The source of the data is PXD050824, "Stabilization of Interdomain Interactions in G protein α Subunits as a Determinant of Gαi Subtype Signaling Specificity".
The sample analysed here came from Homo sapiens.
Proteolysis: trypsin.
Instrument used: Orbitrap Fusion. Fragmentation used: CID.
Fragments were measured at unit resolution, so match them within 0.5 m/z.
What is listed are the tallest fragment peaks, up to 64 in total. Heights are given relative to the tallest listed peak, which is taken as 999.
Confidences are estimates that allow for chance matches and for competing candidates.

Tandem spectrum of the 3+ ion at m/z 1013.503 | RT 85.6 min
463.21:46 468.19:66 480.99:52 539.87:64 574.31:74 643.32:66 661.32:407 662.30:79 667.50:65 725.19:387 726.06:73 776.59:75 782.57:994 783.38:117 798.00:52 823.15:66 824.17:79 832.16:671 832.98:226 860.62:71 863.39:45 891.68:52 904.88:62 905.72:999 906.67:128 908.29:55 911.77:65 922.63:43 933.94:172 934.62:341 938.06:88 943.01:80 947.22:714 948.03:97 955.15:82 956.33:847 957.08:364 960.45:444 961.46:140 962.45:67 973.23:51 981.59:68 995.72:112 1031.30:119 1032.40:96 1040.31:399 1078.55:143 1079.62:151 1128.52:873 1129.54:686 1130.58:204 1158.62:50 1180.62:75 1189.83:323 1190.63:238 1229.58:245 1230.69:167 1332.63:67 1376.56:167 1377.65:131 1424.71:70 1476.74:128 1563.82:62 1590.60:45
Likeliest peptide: [+229.1629]-SK[+229.1629]ETSSPGTDDVFTPAPSDSPSSQR (0.99)
Explained intensity: 73%
Backbone bonds with an ion: 11 of 24
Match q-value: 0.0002
Order taken from the database: S1-S6, P7-T9, P15-A16, S18-D19, P21-R25
Peak identities: 905.72: b13^2, 782.57: b11^2, 1128.52: y11, 956.33: b14^2, 947.22: b14-H2O^2, 1129.54: y11+i, 832.16: b12^2, 960.45: y9, 661.32: y6, 1040.31: b16^2, 725.19: b10^2, 1189.83: b19^2, 1229.58: y12, 1230.69: y12+i, 1376.56: y13, 1079.62: b17-H2O^2, 1078.55: b6, 961.46: y9+i, 1377.65: y13+i, 1031.30: b16-H2O^2 or y10, 995.72: b15-H2O^2, 662.30: y6+i, 1180.62: b19-H2O^2, 574.31: y5, 643.32: y6-H2O, 667.50: b9^2, 539.87: b6^2, 1563.82: b11, 1158.62: b7-NH3, 1590.60: y15, 863.39: y8